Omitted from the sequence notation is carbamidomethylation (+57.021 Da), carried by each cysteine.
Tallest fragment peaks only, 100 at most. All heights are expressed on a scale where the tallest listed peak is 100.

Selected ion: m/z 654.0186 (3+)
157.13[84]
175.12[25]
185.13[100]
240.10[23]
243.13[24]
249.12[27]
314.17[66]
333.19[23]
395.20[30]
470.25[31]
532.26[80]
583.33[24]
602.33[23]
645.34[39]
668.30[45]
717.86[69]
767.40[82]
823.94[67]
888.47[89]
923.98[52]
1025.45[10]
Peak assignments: [(175.12, "y1"), (333.19, "y3"), (470.25, "y4"), (583.33, "y5"), (602.33, "y10++"), (717.86, "y12++"), (767.40, "y13++"), (823.94, "y14++"), (888.47, "y15++"), (923.98, "y16++"), (185.13, "b2"), (314.17, "b3"), (157.13, "a2"), (243.13, "internal EL")]
Top candidate: LAELVCAHEQILLHGTR
ID confidence: secure, 99%
Modifications: only the fixed ones
Formula: C85H142N26O25S
Theoretical neutral mass: 1959.0360 Da
Intensity explained: 75%
Bonds covered: 10 of 16
Protein: Transcriptional regulator, TetR family (PP_1497, Q88MS2)
Position in protein: 165-181
Taxon: Pseudomonas putida
Order not shown by the fragments: C6-A7, H8-L12, G15-T16

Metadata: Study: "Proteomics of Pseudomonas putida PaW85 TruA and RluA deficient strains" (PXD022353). Sampled organism(s): Pseudomonas putida KT2440. Sample details: strain: PaW85 (KT2440 isogenic); material: whole cells; genotype: wild type; medium: M9 glucose + casamino acids; time: mid-log phase. Digest: trypsin. Acquisition was done on LTQ Orbitrap XL.